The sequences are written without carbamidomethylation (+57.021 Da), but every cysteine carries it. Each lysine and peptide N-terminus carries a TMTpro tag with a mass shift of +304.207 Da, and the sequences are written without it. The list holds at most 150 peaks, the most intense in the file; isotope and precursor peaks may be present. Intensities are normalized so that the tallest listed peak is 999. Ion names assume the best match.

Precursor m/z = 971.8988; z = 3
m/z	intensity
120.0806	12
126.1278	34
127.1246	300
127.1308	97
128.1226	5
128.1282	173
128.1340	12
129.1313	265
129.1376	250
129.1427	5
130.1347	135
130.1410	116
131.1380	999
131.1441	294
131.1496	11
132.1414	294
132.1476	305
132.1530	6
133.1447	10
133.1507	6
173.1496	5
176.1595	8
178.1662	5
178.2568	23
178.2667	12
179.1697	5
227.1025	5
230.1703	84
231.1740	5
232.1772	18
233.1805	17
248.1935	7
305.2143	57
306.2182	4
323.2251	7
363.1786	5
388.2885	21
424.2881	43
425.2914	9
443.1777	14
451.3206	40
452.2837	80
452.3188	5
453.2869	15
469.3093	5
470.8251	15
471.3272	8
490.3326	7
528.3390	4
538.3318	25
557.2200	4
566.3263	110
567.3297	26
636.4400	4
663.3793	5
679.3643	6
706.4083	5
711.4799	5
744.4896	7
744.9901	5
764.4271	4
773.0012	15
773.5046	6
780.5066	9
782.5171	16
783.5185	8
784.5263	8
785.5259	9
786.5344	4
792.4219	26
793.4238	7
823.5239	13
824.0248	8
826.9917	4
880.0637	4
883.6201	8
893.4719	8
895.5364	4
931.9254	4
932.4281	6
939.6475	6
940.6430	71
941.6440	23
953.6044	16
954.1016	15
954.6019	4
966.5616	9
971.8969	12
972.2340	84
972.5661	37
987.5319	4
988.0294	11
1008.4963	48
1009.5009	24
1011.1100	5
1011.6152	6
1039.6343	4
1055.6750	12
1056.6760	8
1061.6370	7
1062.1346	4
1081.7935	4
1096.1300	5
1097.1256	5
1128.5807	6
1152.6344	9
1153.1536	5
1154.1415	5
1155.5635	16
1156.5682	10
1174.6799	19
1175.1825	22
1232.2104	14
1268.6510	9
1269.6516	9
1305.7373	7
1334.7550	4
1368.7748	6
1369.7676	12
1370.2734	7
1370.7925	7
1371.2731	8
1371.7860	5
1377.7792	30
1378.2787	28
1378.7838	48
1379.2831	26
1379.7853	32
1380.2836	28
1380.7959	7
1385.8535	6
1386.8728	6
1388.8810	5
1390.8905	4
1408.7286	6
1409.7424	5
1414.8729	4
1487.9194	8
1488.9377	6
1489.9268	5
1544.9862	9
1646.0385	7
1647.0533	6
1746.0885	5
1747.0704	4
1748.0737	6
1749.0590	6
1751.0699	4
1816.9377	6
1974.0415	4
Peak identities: {"451.32": "y1+", "883.62": "y2+", "940.64": "y3+", "470.83": "y3++", "1055.68": "y4+", "528.34": "y4++", "744.49": "y5++", "1544.99": "y6+", "773.00": "y6++", "1646.04": "y7+", "823.52": "y7++", "880.06": "y8++", "953.60": "y9++", "1011.11": "y10++", "1061.64": "y11++", "1174.68": "y13++", "452.28": "b1+", "566.33": "b2+", "663.38": "b3+", "792.42": "b4+", "893.47": "b5+", "1008.50": "b6+", "1155.56": "b7+", "1268.65": "b8+", "1974.04": "b12+", "987.53": "b12++", "424.29": "a1+", "538.33": "a2+", "764.43": "a4+", "971.90": "prec+++", "227.10": "internal PE", "443.18": "internal PETD", "490.33": "internal GK", "706.41": "internal TGKD", "120.08": "Imm-F", "305.21": "whole tag", "126.13": "reporter", "127.12": "reporter", "127.13": "reporter", "128.12": "reporter", "128.13": "reporter", "128.13": "reporter", "129.13": "reporter", "129.14": "reporter", "129.14": "reporter", "130.13": "reporter", "130.14": "reporter", "131.14": "reporter", "131.14": "reporter", "131.15": "reporter", "132.14": "reporter", "132.15": "reporter", "132.15": "reporter", "133.14": "reporter", "133.15": "reporter", "306.22": "whole tag iso1", "425.29": "a1+ iso1", "453.29": "b1+ iso1", "471.33": "y3++ iso1", "567.33": "b2+ iso1", "744.99": "y5++ iso1", "773.50": "y6++ iso1", "793.42": "b4+ iso1", "824.02": "y7++ iso1", "941.64": "y3+ iso1", "954.10": "y9++ iso1", "954.60": "y9++ iso2", "1009.50": "b6+ iso1", "1011.62": "y10++ iso1", "1056.68": "y4+ iso1", "1062.13": "y11++ iso1", "1156.57": "b7+ iso1", "1175.18": "y13++ iso1", "1269.65": "b8+ iso1", "1647.05": "y7+ iso1"}
Best hit: FNPETDFLTGKDGKK
Estimated probability: 99%
Modified residues: only the fixed ones
Theoretical neutral mass: 2912.6754 Da
Error: -0.3 ppm
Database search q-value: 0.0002
Protein: Aconitate hydratase, mitochondrial (Aco2, Q99KI0)
Protein's organism: Mus musculus
Neutral mass: 2912.675 Da
Order not fixed by the main ion series: none

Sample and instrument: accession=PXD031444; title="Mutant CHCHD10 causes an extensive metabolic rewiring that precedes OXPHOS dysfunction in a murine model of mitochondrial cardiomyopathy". The sample analysed here came from Mus musculus. Sample conditions: material: heart. Proteolysis was carried out with trypsin. How were the spectra acquired? On Orbitrap Fusion Lumos, using HCD.